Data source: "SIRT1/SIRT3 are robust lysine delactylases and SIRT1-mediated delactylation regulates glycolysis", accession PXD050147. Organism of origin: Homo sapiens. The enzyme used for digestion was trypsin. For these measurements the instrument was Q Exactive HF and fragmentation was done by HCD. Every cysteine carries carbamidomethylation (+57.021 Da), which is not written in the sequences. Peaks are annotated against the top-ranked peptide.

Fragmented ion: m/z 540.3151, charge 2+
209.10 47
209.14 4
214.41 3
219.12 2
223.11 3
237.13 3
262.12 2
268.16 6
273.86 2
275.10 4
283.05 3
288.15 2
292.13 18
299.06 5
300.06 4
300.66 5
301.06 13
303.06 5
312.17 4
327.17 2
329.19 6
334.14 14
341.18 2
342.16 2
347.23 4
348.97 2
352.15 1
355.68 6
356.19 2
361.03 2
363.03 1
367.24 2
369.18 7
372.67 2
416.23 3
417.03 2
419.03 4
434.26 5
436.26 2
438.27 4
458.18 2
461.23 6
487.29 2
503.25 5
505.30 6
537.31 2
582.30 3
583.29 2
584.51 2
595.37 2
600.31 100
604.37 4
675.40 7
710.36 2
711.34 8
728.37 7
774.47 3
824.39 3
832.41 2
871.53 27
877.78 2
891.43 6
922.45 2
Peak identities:
b2+	209.10
int PVA	268.16
y2+	347.23
y3+	434.26
y8++	436.26
int PVAVA	438.27
y4-H2O+	487.29
y4+	505.30
y5+	604.37
y6+	675.40
y7+	774.47
y8+	871.53
Peptide call: AHPVAVASK(lac)K [0.80]; else AHPVAVASKK(lac) [0.10]
Source protein: Methyl-CpG-binding domain protein 1 (MBD1, Q9UIS9)
Position in protein: 76-85
Organism: Homo sapiens